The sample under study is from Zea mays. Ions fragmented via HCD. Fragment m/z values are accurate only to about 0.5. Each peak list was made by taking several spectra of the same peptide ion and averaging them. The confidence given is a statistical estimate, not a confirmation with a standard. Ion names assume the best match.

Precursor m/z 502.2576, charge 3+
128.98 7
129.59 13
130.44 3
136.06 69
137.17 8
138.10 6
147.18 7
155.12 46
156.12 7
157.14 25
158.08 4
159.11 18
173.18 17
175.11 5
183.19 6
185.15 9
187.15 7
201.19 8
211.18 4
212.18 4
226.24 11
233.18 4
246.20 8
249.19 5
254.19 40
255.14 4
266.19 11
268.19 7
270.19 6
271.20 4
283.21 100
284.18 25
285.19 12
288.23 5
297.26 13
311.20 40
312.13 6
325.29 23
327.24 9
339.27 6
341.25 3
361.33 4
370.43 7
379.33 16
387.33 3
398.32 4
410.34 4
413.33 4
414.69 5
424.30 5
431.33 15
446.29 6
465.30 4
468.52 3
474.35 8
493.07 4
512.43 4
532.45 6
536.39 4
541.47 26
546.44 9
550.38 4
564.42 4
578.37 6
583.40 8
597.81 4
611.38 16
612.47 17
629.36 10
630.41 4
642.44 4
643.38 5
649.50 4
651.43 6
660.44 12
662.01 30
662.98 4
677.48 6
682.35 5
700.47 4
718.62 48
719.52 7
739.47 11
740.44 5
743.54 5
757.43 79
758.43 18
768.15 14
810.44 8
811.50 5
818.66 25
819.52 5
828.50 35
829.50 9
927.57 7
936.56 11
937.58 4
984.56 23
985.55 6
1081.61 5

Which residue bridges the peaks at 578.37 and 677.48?
gap=99.11; residue=valine (V); residue mass=99.07

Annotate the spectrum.
147.18 = y_1, 431.33 = y_3, 546.44 = y_4, 660.44 = y_5, 757.43 = y_6, 379.33 = y_6^2, 828.50 = y_7, 927.57 = y_8, 984.56 = y_9, 1081.61 = y_10, 541.47 = y_10^2, 311.20 = b_2, 424.30 = b_3, 578.37 = b_5, 677.48 = b_6, 339.27 = b_6^2, 611.38 = b_11^2, 266.19 = y_2-H2O, 413.33 = y_3-H2O, 643.38 = y_5-NH3, 810.44 = y_7-H2O, 283.21 = a_2, 136.06 = Imm-Y, 758.43 = y_6 13C, 811.50 = y_7-H2O 13C, 829.50 = y_7 13C, 985.55 = y_9 13C

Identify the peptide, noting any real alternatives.
1. FYLPGVAPNDFHK, probability 0.99

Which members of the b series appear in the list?
b2, b3, b5, b6 and b11.

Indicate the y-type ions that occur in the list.
y1, y3, y4, y5, y6, y7, y8, y9 and y10.

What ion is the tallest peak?
m/z 283.21 = a_2; the first 2 residues (FY), charge 1+, minus CO.

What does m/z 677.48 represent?
The peak at m/z 677.48 comes from b_6, that is, the first 6 residues (FYLPGV), charge 1+.